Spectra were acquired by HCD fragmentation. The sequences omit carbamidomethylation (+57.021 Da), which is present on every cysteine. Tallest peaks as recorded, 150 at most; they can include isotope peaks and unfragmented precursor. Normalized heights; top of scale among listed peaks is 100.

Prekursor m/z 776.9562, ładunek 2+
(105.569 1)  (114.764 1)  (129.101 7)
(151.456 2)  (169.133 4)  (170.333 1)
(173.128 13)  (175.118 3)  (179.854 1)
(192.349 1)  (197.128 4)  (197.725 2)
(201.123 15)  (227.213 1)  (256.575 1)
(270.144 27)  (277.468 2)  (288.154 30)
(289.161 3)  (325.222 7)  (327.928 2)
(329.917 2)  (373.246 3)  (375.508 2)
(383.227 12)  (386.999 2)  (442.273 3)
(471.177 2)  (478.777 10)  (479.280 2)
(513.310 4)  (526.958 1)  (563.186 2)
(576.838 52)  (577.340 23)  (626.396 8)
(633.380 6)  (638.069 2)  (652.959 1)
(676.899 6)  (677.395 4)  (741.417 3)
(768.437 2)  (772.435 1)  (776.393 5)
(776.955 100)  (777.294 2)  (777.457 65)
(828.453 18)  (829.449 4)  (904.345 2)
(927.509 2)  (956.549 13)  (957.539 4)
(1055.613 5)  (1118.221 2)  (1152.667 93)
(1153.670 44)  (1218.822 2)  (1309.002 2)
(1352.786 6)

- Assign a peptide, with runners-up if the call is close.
  1) SISIPVKSDIAPVAR, probability 99%

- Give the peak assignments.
  internal-PV-CO 169.13, a2 173.13, y1 175.12, internal-PV 197.13, b2 201.12, b3-H2O 270.14, b3 288.15, b3 isotope 289.16, internal-PVK 325.22, b4-H2O 383.23, y4 442.27, y9++ 478.78, y9++ isotope 479.28, y5 513.31, y11++ 576.84, y11++ isotope 577.34, y6 626.40, y12++ 633.38, y13++ 676.90, y13++ isotope 677.40, y7 741.42, p-NH3++ 768.44, p++ 776.96, p++ isotope 777.46, y8 828.45, b9 927.51, y9 956.55, y10 1055.61, y11 1152.67, y11 isotope 1153.67, y13 1352.79